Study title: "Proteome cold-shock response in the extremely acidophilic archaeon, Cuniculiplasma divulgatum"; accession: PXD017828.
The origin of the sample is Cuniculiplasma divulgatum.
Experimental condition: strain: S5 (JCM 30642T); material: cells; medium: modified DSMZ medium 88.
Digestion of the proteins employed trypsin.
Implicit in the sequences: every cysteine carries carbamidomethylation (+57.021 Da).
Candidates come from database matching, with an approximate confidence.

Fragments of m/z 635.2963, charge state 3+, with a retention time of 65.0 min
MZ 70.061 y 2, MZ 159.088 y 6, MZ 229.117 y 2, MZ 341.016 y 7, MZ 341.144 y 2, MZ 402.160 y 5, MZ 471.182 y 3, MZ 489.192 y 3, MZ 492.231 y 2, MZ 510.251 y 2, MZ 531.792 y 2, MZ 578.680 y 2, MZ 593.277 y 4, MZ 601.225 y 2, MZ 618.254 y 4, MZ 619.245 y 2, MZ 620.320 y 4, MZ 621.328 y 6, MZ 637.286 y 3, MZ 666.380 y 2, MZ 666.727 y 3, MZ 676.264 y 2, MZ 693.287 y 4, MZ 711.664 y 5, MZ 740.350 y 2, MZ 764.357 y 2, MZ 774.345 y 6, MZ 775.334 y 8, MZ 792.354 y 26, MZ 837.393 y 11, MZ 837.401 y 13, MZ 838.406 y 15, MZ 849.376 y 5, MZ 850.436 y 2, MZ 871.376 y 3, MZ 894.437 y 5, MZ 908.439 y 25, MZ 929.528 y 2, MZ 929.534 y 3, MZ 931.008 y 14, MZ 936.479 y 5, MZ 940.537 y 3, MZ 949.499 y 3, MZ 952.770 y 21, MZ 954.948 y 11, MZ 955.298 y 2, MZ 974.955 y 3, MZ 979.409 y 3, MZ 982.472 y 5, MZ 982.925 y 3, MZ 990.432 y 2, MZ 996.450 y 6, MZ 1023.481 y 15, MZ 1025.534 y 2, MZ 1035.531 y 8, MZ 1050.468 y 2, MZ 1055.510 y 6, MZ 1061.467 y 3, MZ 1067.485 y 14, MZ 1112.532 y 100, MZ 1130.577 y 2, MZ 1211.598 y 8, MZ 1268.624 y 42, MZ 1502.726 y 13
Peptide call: ANDTSFGVGFAPFTDTEK
Posterior probability: 99%
Modified residues: none | Molecular formula: C85H122N20O30 | Error: +1.8 ppm | Bonds covered: 11 of 17 | Protein match: S-adenosylmethionine synthetase (CPM_0006, A0A1N5RYP3) | Position in protein: 153-170 | Taxon: Cuniculiplasma divulgatum | Residues whose order the peaks leave open: A1-T4, D15-K18
Ion assignments:
b4	402.160
b5-18	471.182
b5	489.192
y4	492.231
y5	593.277
b6-18	618.254
b6-17	619.245
b7-17	676.264
b7	693.287
y6	740.350
a8	764.357
b8-18	774.345
b8-17	775.334
b8	792.354
y7	837.401
b9	849.376
y8	908.439
b10-17	979.409
b10	996.450
b11-17	1050.468
y9	1055.510
b11	1067.485
y10	1112.532
y11	1211.598
y12	1268.624
y14	1502.726